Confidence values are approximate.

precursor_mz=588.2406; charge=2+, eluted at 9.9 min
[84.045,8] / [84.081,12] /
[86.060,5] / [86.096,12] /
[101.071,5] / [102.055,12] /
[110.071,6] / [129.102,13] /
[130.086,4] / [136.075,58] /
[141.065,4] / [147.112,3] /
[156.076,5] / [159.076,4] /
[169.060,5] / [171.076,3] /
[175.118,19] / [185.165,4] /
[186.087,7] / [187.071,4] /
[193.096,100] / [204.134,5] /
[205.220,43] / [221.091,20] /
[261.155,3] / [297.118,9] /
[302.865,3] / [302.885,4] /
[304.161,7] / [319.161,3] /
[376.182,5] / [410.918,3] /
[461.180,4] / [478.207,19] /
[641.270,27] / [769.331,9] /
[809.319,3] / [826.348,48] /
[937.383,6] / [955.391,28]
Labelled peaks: 175.118 = y1 +R, 304.161 = y2 +E, 478.207 = y3 +C[+71.0371], 641.270 = y4 +Y, 769.331 = y5 +Q, 826.348 = y6 +G, 955.391 = y7 +E, 221.091 = b2 +GY, 461.180 = y3-NH3, 809.319 = y6-NH3, 937.383 = y7-H2O, 193.096 = a2, 159.076 = internal-EG-CO, 169.060 = internal-EG-H2O, 186.087 = internal-GQ, 187.071 = internal-EG, 84.045 = immonium E-H2O, 101.071 = immonium Q, 102.055 = immonium E, 136.075 = immonium Y
Candidates:
  GYEGQYC[+71.0371]ER - 0.75
Measured neutral mass: 1174.467 Da

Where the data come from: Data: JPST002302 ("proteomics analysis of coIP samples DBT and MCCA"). Origin (species): Mus musculus. Experimental condition: genotype: wild type; treatment: IgG control pull-down. Proteolysis: trypsin. Instrument: Q Exactive (fragmentation by HCD).